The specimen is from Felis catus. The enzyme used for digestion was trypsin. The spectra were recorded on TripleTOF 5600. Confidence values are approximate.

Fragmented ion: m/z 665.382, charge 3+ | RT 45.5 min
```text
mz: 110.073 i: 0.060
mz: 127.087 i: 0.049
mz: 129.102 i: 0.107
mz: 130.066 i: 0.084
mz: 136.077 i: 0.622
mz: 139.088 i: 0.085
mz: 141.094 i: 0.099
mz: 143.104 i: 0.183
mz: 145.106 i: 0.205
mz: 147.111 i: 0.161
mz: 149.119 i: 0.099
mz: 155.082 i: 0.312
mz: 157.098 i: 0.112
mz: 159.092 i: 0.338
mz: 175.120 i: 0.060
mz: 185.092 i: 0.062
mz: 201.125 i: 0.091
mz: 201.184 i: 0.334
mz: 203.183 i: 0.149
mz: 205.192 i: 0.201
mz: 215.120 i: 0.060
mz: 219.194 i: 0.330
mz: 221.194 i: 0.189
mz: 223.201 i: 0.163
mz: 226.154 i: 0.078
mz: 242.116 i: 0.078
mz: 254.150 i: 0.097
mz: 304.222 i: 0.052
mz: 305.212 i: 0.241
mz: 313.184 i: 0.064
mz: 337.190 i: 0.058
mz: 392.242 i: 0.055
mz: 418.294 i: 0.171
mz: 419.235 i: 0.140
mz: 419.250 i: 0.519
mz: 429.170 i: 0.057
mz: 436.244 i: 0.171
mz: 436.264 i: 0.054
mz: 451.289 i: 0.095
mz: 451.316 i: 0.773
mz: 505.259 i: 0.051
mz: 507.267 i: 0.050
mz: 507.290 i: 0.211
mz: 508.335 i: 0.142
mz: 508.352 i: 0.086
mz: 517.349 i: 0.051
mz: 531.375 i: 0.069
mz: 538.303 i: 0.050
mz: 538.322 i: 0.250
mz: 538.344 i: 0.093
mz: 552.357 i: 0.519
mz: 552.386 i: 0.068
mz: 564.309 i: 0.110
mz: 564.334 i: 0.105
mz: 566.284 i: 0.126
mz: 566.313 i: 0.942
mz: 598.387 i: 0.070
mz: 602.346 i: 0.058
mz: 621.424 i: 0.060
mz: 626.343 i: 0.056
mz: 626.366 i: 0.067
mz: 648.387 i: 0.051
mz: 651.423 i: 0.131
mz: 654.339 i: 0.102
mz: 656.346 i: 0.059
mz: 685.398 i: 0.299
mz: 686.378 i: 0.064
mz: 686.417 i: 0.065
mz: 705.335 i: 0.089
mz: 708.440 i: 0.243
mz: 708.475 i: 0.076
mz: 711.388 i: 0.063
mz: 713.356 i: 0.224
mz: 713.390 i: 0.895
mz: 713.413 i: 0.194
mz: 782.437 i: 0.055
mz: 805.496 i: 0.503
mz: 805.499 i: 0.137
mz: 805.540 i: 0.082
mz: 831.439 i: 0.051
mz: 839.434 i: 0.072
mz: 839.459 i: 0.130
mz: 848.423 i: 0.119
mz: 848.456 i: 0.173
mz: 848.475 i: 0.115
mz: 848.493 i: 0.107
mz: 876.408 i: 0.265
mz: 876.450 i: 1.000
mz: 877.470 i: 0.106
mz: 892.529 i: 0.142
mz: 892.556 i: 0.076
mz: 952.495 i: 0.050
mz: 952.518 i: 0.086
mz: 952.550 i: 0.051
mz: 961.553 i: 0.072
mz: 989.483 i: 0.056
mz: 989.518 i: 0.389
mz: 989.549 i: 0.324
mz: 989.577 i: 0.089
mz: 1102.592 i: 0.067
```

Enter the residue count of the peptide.
12 amino acid residues.

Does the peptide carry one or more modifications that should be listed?
Yes, the peptide has an iTRAQ 8-plex tag on the N-terminus and an iTRAQ 8-plex tag on K12.

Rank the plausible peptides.
[iTRAQ8plex]-NFFYIISPGVTK[iTRAQ8plex] - firm

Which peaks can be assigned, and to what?
876.450 = b4, 566.313 = b2, 713.390 = b3, 451.316 = y1, 136.077 = imm. Y, 552.357 = y2, 419.250 = b1, 989.549 = b5, 685.398 = a3, 538.322 = a2, 708.440 = y4, 305.212 = cleaved tag, 848.456 = a4, 892.529 = y6, 805.499 = y5, 651.423 = y3, 1102.592 = b6

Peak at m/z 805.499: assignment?
Assignment for m/z 805.499: y5, i.e. the last 5 residues (PGVTK), charge 1+.